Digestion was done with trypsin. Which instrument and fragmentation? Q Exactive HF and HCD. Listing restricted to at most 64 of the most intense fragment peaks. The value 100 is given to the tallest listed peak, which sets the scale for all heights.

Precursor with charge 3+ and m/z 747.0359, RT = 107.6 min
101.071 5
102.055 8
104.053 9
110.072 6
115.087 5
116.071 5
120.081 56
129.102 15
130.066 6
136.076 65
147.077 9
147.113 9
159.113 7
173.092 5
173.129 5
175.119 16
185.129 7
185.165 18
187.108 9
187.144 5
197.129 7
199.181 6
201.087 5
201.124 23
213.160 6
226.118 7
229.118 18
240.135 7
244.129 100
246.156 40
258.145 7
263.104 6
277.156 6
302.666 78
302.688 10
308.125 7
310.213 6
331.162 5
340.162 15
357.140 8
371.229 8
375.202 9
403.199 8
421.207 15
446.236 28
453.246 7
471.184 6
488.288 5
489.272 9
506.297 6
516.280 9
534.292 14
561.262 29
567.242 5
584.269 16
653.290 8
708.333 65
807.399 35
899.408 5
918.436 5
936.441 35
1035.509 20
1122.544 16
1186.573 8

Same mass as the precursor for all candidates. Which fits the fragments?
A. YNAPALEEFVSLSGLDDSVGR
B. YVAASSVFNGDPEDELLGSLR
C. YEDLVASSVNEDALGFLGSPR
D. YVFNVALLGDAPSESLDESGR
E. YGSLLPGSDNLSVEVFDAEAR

Best fit: E
Matched b and y ions by option: 1 for A, 2 for B, 1 for C, 1 for D and 13 for E.

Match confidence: 99%
Assigned peaks: 175.119 [y1+], 246.156 [y2+], 375.202 [y3+], 446.236 [y4+], 561.262 [y5+], 708.333 [y6+], 807.399 [y7+], 936.441 [y8+], 1035.509 [y9+], 1122.544 [y10+], 308.125 [b3+], 421.207 [b4+], 534.292 [b5+], 918.436 [y8-H2O+], 403.199 [b4-H2O+], 516.280 [b5-H2O+], 1186.573 [b12-H2O+], 506.297 [a5+], 159.113 [internal SV-CO], 173.092 [internal AE-CO], 173.129 [internal SL-CO], 187.108 [internal SV], 201.087 [internal AE], 201.124 [internal SL], 229.118 [internal VE], 240.135 [internal GSL-H2O], 258.145 [internal GSL], 263.104 [internal FD], 357.140 [internal PGSD], 371.229 [internal GSLL], 471.184 [internal PGSDN], 584.269 [internal PGSDNL], 102.055 [imm E], 120.081 [imm F], 136.076 [imm Y]